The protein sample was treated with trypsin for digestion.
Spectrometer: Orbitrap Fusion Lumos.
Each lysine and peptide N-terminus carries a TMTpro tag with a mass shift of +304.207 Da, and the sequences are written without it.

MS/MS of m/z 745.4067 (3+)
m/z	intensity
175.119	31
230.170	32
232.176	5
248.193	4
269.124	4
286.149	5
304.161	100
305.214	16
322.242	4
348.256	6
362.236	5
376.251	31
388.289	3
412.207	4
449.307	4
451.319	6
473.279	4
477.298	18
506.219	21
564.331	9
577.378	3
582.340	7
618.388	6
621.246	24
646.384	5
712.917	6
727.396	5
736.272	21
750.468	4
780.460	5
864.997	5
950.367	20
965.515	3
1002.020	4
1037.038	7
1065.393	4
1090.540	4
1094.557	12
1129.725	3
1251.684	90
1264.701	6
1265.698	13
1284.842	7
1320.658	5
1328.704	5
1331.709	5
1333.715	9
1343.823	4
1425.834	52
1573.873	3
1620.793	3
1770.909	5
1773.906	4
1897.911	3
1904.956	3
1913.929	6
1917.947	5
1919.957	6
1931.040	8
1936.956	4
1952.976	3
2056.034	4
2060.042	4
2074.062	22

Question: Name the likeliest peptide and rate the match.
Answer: KKDVDDDSDER (prob. 0.99)

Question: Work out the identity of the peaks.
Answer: y1 = 175.119 | y2-H2O = 286.149 | y2 = 304.161 | tag ion = 305.214 | y4 = 506.219 | y5 = 621.246 | y6 = 736.272 | b7++ = 864.997 | y8 = 950.367 | y9 = 1065.393 | b3 = 1284.842 | b9 = 1931.040

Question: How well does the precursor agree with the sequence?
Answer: Referenced to the computed m/z of 745.4075, the error is -1.1 ppm.

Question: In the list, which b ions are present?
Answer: b3, b7 and b9.

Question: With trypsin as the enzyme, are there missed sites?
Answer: 2 found, after K1 and K2.

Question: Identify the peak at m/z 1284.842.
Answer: Peak at m/z 1284.842, assigned b3: the first 3 residues (KKD), charge 1+.